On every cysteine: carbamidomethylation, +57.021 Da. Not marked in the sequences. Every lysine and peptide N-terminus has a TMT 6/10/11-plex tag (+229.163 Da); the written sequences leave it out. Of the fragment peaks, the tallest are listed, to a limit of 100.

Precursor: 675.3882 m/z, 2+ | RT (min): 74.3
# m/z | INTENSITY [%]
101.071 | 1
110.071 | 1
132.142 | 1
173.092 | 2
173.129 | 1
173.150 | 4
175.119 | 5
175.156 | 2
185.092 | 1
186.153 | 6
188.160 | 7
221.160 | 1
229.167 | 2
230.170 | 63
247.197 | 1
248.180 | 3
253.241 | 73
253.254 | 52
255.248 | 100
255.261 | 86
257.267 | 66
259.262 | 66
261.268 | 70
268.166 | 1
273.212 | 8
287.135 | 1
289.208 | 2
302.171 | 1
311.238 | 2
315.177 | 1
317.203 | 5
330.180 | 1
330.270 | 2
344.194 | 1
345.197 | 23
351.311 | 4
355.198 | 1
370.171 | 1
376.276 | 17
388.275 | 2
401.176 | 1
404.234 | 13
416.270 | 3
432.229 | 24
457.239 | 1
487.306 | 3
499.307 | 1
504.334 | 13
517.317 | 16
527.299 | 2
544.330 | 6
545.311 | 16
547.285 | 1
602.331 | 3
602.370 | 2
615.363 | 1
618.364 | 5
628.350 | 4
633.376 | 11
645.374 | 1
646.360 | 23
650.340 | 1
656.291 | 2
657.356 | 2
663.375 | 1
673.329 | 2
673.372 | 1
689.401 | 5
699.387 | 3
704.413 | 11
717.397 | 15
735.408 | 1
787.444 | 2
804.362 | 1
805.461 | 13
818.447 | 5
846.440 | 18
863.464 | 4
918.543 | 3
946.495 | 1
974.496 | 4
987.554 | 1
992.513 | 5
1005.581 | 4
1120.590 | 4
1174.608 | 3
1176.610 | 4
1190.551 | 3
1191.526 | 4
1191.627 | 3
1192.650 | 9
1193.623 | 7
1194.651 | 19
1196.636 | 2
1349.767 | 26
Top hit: DSLTAEQK
Probability correct: 99%
Alternative assignments: none
Modified residues: only the fixed ones | Elemental formula: C52[13C]8H102N12[15N]2O20 | Theoretical neutral mass: 1348.7604 Da | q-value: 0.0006 | Neutral mass: 1348.762 Da
Annotated peaks: imm(Q) at 101.07, intact tag at 230.17, int SLT at 302.17, a1 at 317.20, y4-NH3²⁺ at 344.19, b1 at 345.20, y1 at 376.28, a2 at 404.23, b2 at 432.23, y2-NH3 at 487.31, y2 at 504.33, a3 at 517.32, b3-H2O at 527.30, b3 at 545.31, y3-H2O at 615.36, a4 at 618.36, b4-H2O at 628.35, y3 at 633.38, b4 at 646.36, a5 at 689.40, b5-H2O at 699.39, y4 at 704.41, b5 at 717.40, y5-H2O at 787.44, y5 at 805.46, a6 at 818.45, b6 at 846.44, y6 at 918.54, b7 at 974.50, y7 at 1005.58, parent at 1349.77

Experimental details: The sample comes from Mytilus galloprovincialis. Sample details: material: oocytes; multiplexed conditions: seawater control, DMSO 1.5 M, ethylene glycol 1.5 M, each cryoprotectant with flash freezing or monitored slow freezing; fraction: 3. The peptides result from digestion with trypsin. Data acquired on LTQ Orbitrap Elite.